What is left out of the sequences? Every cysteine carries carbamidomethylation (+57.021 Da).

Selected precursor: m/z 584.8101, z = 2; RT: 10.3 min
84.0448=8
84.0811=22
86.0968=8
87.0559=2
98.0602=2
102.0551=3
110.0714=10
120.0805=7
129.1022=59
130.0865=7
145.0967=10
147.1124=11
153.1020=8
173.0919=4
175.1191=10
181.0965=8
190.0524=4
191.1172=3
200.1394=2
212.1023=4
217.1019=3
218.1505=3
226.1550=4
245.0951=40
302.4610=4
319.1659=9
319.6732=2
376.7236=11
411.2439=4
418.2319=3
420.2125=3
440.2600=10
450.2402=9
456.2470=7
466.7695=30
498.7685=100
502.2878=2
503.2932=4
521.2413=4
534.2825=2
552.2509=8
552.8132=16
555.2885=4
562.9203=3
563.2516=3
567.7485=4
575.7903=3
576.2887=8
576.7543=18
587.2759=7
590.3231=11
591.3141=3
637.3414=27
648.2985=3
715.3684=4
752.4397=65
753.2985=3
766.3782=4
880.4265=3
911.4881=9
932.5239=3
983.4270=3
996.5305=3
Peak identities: y1 = 175.1191; y4 = 440.2600; y7 = 752.4397; y7²⁺ = 376.7236; y8²⁺ = 450.2402; y9 = 996.5305; y9²⁺ = 498.7685; y10²⁺ = 534.2825; b2 = 173.0919; y9-CH4SO = 932.5239; y9-CH4SO²⁺ = 466.7695; y10-CH4SO²⁺ = 502.2878; b9-NH3 = 880.4265; a2 = 145.0967; p-CH4SO²⁺ = 552.8132; p-NH3²⁺ = 576.2887; immonium K-NH3 = 84.0811
Possible peptides: {"TAPM(+15.99)PSKPAPR": "very high, 98%"}
Mods: oxidation on M4 | Matched intensity: 47% | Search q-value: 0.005 | Source protein: Microtubule-associated protein RP/EB family member 1 (100116194, A0A7M7HB47) | Organism: Nasonia vitripennis | Precursor neutral mass: 1167.606 Da | Order not shown by the fragments: P5-K7, P8-P10

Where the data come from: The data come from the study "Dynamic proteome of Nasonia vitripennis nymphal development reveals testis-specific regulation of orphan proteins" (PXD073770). Sample origin: Nasonia vitripennis. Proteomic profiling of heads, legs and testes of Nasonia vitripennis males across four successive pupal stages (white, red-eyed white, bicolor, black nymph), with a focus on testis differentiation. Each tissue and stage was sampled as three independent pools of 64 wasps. Proteolytic enzyme: trypsin. Instrument: Q Exactive HF.